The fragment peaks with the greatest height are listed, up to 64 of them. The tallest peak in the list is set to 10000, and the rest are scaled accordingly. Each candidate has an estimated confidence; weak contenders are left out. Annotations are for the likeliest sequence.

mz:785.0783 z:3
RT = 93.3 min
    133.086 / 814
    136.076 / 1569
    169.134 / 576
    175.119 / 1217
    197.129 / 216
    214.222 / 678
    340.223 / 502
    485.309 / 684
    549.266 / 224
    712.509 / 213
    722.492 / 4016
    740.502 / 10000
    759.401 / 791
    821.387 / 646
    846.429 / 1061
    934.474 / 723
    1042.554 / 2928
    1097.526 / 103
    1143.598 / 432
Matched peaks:
175.119 → y1 +R
549.266 → y5
759.401 → y7 +PI
846.429 → y8 +S
1042.554 → y10 +PV
1143.598 → y11 +T
821.387 → b8
934.474 → b9 +L
1097.526 → b10 +Y
136.076 → Y immonium
Top hit: IASMGFDVLYLTPVSPIGTTN[+0.9840]R
Reliability: good, 85%
Competing matches: none of these, speculative, 15%
Modifications: deamidation on N21
Formula: C106H169N25O33S
Intensity explained: 35%
Backbone bonds with an ion: 9 of 21
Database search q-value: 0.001
Order taken from the database: I1-V8, P13-V14, P16-I17, G18-N21

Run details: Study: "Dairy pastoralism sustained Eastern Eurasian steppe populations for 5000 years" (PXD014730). The digest was prepared with trypsin. Measured on Q Exactive.